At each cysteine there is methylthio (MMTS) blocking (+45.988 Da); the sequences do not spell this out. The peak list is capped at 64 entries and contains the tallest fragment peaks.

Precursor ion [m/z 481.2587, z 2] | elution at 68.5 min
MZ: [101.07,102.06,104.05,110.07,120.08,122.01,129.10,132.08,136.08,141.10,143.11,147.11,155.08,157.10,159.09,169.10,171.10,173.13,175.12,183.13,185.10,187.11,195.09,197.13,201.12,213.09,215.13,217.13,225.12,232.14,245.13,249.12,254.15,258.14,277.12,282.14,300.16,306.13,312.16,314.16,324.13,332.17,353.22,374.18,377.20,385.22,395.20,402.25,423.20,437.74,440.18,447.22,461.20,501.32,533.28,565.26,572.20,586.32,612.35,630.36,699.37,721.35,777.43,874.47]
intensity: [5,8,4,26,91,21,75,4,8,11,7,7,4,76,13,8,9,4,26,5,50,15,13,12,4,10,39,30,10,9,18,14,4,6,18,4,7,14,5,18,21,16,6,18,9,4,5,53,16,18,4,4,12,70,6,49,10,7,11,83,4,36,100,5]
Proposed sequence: SPFEVAVGR
Confidence: confident, 99%
Competing matches: none
PTMs: none; Calculated monoisotopic mass: 960.5029 Da; Precursor error: -0.0 ppm; Share of listed intensity explained: 51%; Protein match: Filamin (Q90WF1); Residues whose order the peaks leave open: A6-V7
Assignments: 777.43 is y7 | 120.08 is imm. F | 630.36 is y6 | 157.10 is a2 | 501.32 is y5 | 402.25 is y4 | 217.13 is internal PF-CO | 175.12 is y1 | 277.12 is internal FE | 245.13 is internal PF | 437.74 is y8^2 | 249.12 is internal FE-CO | 461.20 is b4 | 612.35 is y6-H2O | 232.14 is y2 | 102.06 is imm. E | 874.47 is y8 | 385.22 is y4-NH3 | 447.22 is internal FEVA
Probably mixed in: ELGVGMAMR, 2+, precursor 482.24. Ions: 300.16 is b3 | 377.20 is y3 | 565.26 is y5 | 721.35 is y7

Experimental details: The sample was obtained from Gallus gallus. Conditions of this sample: strain: specific-pathogen-free White Leghorn; material: spleen; time: 4 days post-infection. Proteins were digested with trypsin. Run on Q Exactive.